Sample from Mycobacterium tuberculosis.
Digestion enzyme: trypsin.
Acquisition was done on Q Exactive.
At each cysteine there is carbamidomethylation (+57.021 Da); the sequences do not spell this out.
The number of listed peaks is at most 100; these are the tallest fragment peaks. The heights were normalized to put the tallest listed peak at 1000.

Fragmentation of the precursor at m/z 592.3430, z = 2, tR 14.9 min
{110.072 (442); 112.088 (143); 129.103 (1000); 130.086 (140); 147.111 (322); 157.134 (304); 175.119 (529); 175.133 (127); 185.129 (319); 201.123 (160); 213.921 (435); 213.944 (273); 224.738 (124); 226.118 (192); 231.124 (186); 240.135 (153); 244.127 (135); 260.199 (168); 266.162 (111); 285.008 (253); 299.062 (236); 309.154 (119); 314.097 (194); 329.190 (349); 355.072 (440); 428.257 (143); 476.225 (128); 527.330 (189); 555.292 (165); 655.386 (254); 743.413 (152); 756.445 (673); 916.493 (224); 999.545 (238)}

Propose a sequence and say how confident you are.
LADKTQVVGPR
Confidence in the match: firm

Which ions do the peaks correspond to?
R-NH3 immonium	112.09
a2	157.13
y1	175.12
b2	185.13
y3	329.19
b4	428.26
y5	527.33
y6	655.39
y7	756.45
y9	999.55

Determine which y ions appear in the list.
y1, y3, y5, y6, y7 and y9.

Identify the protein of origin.
Deoxyguanosinetriphosphate triphosphohydrolase-like protein (dgt, P9WNY7), residues 54 to 64.

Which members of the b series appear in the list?
b2 and b4.

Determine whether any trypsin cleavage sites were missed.
1 (after K4).